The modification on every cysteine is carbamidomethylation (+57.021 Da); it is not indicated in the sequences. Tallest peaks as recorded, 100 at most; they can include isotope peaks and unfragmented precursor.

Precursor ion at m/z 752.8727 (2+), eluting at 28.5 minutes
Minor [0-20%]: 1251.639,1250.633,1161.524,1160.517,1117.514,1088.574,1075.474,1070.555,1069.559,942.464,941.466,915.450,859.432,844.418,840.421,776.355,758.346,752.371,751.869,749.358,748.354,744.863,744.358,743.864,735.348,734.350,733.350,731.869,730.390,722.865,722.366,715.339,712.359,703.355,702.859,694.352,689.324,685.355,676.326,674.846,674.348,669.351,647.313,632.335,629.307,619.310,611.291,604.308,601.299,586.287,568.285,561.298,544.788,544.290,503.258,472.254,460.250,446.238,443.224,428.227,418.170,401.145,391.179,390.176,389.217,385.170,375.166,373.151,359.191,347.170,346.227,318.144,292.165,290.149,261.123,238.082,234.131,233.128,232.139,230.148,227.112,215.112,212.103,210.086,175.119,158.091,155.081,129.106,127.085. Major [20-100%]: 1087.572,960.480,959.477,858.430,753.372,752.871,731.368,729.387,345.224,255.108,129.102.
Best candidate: [Carbamyl]-GGPYKTEPATDLGR, 0.99
Mods: carbamylation on the N-terminus | Calculated mass: 1503.7318 Da | Share of listed intensity explained: 77% | Protein match: Lanosterol synthase (LSS, P48449) | Location: 11-24 | Measured neutral mass: 1503.731 Da
Ions assigned:
* 127.085 = int(GP-CO)
* 155.081 = int(GP)
* 158.091 = y(1)-NH3
* 175.119 = y(1)
* 215.112 = y(2)-NH3
* 227.112 = a(3)
* 230.148 = int(KT)
* 232.139 = y(2)
* 233.128 = int(PY-CO)
* 234.131 = int(PY-CO) isotope
* 255.108 = b(3)
* 261.123 = int(PY)
* 292.165 = int(YK)
* 318.144 = int(GPY)
* 345.224 = y(3)
* 346.227 = y(3) isotope
* 359.191 = int(KTE)
* 385.170 = int(PATD)
* 389.217 = int(PYK)
* 390.176 = a(4)
* 391.179 = a(4) isotope
* 418.170 = b(4)
* 443.224 = y(4)-NH3
* 446.238 = int(GPYK)
* 460.250 = y(4)
* 544.290 = y(10)^2
* 544.788 = y(10)^2 isotope
* 561.298 = y(5)
* 619.310 = int(PYKTE)
* 629.307 = b(6)-H2O
* 632.335 = y(6)
* 647.313 = b(6)
* 674.348 = y(12)^2
* 674.846 = y(12)^2 isotope
* 702.859 = y(13)^2
* 703.355 = y(13)^2 isotope
* 712.359 = y(7)-NH3
* 729.387 = y(7)
* 730.390 = y(7) isotope
* 743.864 = precursor-H2O^2
* 744.358 = precursor-NH3^2
* 744.863 = precursor-NH3^2 isotope
* 752.871 = precursor^2
* 753.372 = precursor^2 isotope
* 758.346 = b(7)-H2O
* 776.355 = b(7)
* 840.421 = y(8)-H2O
* 858.430 = y(8)
* 859.432 = y(8) isotope
* 941.466 = y(9)-H2O
* 942.464 = y(9)-H2O isotope
* 959.477 = y(9)
* 960.480 = y(9) isotope
* 1069.559 = y(10)-H2O
* 1070.555 = y(10)-H2O isotope
* 1087.572 = y(10)
* 1088.574 = y(10) isotope
* 1160.517 = b(11)
* 1161.524 = b(11) isotope
* 1250.633 = y(11)
* 1251.639 = y(11) isotope

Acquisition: Taxon: Homo sapiens. Sample conditions: clinical group: histologically normal; time: fetal; material: testis; extract: basic reversed-phase peptide fractionation; method: basic reversed-phase fractionation, LTQ Orbitrap Elite; fraction: 09. Proteins were subjected to digestion with trypsin. Method used for fragmentation: HCD.